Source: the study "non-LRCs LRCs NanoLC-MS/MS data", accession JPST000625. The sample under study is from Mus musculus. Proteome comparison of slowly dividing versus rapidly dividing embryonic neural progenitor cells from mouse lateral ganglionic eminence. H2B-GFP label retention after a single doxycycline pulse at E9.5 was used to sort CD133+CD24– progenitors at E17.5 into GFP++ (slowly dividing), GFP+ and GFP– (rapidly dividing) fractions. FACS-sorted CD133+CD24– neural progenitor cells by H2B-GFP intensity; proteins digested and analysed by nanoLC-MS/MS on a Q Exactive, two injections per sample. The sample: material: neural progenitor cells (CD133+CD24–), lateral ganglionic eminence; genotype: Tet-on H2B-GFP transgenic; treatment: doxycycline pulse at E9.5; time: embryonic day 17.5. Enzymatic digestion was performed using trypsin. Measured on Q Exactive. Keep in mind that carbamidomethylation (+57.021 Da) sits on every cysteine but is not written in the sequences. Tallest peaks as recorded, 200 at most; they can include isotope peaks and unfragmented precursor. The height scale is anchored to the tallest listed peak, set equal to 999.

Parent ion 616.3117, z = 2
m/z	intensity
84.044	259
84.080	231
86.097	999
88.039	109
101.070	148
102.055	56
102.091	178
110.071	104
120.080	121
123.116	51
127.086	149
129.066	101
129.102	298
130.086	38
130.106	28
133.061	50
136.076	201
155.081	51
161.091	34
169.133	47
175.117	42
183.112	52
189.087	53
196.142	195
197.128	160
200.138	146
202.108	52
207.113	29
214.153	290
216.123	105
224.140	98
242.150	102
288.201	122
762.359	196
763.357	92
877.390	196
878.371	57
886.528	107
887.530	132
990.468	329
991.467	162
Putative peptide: QILDTEDELR, almost certain
Theoretical neutral mass: 1230.6092 Da
Precursor error: -0.3 ppm
Cleavages seen: 5 of 9
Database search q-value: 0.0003
Source protein: Dual specificity calcium/calmodulin-dependent 3',5'-cyclic nucleotide phosphodiesterase 1B (Pde1b, Q01065)
Location: 76-85
Organism: Mus musculus
What each peak is: y1 175.117, y2 288.201, y6 762.359, y7 877.390, y8 990.468, b2 242.150, b2-H2O 224.140, a1 101.070, a2 214.153, immonium E-H2O 84.044, immonium L/I 86.097, immonium D 88.039, immonium E 102.055, y6+i 763.357, y8+i 991.467